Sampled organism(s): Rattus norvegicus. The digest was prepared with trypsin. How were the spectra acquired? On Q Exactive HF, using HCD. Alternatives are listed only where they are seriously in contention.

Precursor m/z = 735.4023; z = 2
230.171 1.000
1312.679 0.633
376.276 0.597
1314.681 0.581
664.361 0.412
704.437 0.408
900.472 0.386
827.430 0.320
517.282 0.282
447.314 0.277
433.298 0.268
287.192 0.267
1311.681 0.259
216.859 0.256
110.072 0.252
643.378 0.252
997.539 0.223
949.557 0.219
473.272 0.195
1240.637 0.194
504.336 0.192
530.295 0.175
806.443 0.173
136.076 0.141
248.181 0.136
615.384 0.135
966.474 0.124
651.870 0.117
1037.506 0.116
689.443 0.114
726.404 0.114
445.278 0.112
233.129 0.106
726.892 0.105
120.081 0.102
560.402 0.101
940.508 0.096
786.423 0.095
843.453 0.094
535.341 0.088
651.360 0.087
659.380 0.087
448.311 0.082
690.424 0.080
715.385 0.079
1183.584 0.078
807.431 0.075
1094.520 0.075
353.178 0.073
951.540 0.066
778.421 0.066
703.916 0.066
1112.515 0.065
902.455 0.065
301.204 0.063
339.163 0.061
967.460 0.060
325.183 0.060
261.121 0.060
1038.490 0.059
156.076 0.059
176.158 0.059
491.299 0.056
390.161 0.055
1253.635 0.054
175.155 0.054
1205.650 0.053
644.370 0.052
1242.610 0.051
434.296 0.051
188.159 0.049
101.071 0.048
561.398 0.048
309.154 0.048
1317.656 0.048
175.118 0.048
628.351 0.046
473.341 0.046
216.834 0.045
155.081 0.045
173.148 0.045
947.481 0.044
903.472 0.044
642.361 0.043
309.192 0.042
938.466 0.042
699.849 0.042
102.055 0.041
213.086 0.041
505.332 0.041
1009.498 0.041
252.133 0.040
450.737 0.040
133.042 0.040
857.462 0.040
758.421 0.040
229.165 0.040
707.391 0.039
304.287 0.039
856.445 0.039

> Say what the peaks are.
376.28 → y1 +K[TMT6plex]
433.30 → y2 +G
504.34 → y3 +A
664.36 → y4 +C[Carbamidomethyl]
827.43 → y5 +Y
940.51 → y6 +L
997.54 → y7 +G
287.19 → b1 +[TMT6plex]-G
473.27 → b2 +W
530.30 → b3 +G
643.38 → b4 +L
806.44 → b5 +Y
966.47 → b6 +C[Carbamidomethyl]
1037.51 → b7 +A
1094.52 → b8 +G
445.28 → a2
615.38 → a4
726.40 → precursor-18^2+
726.89 → precursor-17^2+
133.04 → immonium C(cam)
136.08 → immonium Y
230.17 → cleaved tag

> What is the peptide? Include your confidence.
{"[TMT6plex]-GWGLYC[Carbamidomethyl]AGK[TMT6plex]": "99%"}